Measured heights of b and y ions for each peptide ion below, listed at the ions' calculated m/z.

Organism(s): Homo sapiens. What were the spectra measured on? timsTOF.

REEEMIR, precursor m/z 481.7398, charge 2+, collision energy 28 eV
415.19 97 b3+
419.24 66 y3+
544.24 48 b4+
548.29 31 y4+
675.28 87 b5+
677.33 100 y5+
788.36 95 b6+
806.37 73 y6+

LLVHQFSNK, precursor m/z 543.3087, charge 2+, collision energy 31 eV
227.18 29 b2+
326.24 24 b3+
348.19 29 y3+
463.30 19 b4+
495.26 25 y4+
623.31 37 y5+
738.43 26 b6+
760.37 100 y6+
859.44 36 y7+
972.53 15 y8+

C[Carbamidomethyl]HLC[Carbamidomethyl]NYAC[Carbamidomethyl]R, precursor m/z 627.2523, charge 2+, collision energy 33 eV
298.10 30 b2+
335.15 36 y2+
406.19 45 y3+
411.18 100 b3+
569.25 25 y4+
571.21 24 b4+
683.29 20 y5+
685.25 15 b5+
843.32 27 y6+
919.35 39 b7+
956.41 88 y7+

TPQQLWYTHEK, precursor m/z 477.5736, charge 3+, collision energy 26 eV
257.63 25 y4++
276.16 12 y2+
327.17 16 b3+
413.21 27 y3+
432.21 15 y6++
455.22 41 b4+
488.75 17 y7++
514.26 59 y4+
568.31 27 b5+
578.28 11 b9++
642.80 12 b10++
665.33 38 y10++
677.33 100 y5+
754.39 13 b6+
863.40 18 y6+
917.45 8 b7+
976.49 11 y7+
1018.50 11 b8+
1104.55 11 y8+

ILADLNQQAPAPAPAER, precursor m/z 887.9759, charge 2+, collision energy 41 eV
298.21 34 b3+
304.16 29 y2+
413.24 32 b4+
472.25 100 y4+
526.32 41 b5+
640.34 58 y6+
640.37 43 b6+
768.43 29 b7+
808.43 95 y8+
879.47 57 y9+
896.48 26 b8+
967.52 22 b9+
1007.53 30 y10+
1135.59 21 y11+
1135.61 26 b11+
1249.63 58 y12+
1303.70 38 b13+
1362.71 22 y13+
1477.74 23 y14+

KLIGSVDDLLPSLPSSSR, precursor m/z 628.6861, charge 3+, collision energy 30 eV
355.27 89 b3+
533.27 99 y5+
646.35 93 y6+
733.38 97 y7+
828.45 56 b8+
830.44 100 y8+
941.53 41 b9+
943.52 89 y9+
1054.61 72 b10+
1238.70 72 b12+

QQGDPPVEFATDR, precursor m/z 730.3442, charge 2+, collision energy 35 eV
257.12 100 b2+
391.19 32 y3+
429.17 39 b4+
462.23 57 y4+
609.30 41 y5+
623.28 27 b6+
722.35 19 b7+
738.34 35 y6+
837.41 15 y7+
851.39 15 b8+
934.46 32 y8+
998.46 36 b9+
1031.52 84 y9+
1146.54 17 y10+
1203.56 22 y11+

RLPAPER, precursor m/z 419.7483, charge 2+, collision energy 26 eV
270.19 57 b2+
367.25 60 b3+
472.25 75 y4+
569.30 51 y5+
664.38 67 b6+
682.39 100 y6+